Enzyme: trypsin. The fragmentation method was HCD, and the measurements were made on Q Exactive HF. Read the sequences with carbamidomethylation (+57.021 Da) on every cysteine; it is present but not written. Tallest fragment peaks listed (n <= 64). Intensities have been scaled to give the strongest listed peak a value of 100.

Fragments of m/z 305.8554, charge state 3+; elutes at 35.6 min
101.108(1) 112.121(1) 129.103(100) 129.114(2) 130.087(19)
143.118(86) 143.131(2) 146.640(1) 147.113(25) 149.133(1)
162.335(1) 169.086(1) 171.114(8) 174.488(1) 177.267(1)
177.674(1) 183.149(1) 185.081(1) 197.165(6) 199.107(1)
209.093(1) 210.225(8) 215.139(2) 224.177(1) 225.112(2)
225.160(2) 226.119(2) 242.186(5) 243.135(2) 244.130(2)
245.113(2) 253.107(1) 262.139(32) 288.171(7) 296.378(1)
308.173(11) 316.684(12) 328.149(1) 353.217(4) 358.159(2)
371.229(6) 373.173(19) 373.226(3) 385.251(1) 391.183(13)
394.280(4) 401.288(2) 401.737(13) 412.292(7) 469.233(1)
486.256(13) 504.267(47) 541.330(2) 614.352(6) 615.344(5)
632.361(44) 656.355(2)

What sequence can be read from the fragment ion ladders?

Precursor: m/z 305.8554; charge: 3+; neutral mass: 914.544 Da.

y ions, from the C-terminus, starting at water plus a proton (19.018):
y1 147.113: +128.095 = K
y2 262.139: +115.026 = D
y3 391.183: +129.044 = E
y4 504.267: +113.084 = L/I
y5 632.361: +128.094 = K
From the final y ion to the full peptide (MH+): 283.19 = residues not identified by this step

Series: b; read from: N-terminus; start: a proton (1.007):
b2 171.114: +170.107 = a gap consistent with A + V, or G + L/I
b4 412.292: +241.178 = a gap consistent with K + L/I

b 171.114 plus y 632.361 differs from the neutral mass plus two protons by 113.08 = L/I

Combined: <170.107>LKLEDK. These steps give only the mass of each gap. I and L are not distinguished.

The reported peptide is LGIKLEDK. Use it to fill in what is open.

- LG: calculated 170.106, observed 170.107
Its calculated mass is 914.544 Da, and the precursor gives 914.544.

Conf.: very high, 99%
Peak assignments: immonium K at 101.11; y1-H2O at 129.10; y1-NH3 at 130.09; a2 at 143.12; y1 at 147.11; b2 at 171.11; int. LE-CO at 215.14; int. IK at 242.19; int. LE at 243.14; y2-H2O at 244.13; y2-NH3 at 245.11; y2 at 262.14; y5-NH3^2 at 308.17; y5^2 at 316.68; int. KLE-H2O at 353.22; int. LED at 358.16; int. KLE at 371.23; y3-H2O at 373.17; y6^2 at 373.23; y3 at 391.18; b4-H2O at 394.28; y7^2 at 401.74; b4 at 412.29; y4-H2O at 486.26; y4 at 504.27; y5-H2O at 614.35; y5 at 632.36